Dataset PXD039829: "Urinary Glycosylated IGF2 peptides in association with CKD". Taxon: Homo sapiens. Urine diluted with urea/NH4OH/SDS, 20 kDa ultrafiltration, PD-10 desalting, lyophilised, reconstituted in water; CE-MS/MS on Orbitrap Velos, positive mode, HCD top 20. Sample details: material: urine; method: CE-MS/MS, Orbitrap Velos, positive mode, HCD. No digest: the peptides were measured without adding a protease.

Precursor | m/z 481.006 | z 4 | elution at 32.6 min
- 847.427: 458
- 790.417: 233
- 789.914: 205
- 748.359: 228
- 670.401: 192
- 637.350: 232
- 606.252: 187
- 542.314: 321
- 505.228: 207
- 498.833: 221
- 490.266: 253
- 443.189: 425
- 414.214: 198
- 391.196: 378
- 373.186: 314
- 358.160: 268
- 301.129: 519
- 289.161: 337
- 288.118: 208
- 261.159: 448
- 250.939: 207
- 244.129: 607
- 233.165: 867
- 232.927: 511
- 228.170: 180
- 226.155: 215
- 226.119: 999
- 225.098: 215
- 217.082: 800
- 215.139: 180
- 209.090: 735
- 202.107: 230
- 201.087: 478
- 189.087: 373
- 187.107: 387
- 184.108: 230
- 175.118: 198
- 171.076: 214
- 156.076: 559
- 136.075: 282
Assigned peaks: {"y4": 443.19, "y5 +Y": 606.25, "y13^2": 789.91, "b4": 490.27, "b7 +LED": 847.43, "y2-H2O": 201.09, "y3-H2O": 288.12, "a2": 187.11, "internal LED": 358.16, "internal DKF": 391.20, "internal LYH": 414.21, "internal FLED": 505.23, "immonium Y": 136.08, "y13^2 13C": 790.42}
Suggested sequence: VDKFLEDVKKLYHSEA
Reliability: fairly confident, 90%
PTMs: none
Formula: C88H137N21O27
Calculated mass: 1919.9993 Da
Explained intensity: 29%
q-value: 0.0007
Source protein: Alpha-1-antitrypsin (SERPINA1, P01009)
Residues: 151-166
Taxon: Homo sapiens
Measured neutral mass: 1919.995 Da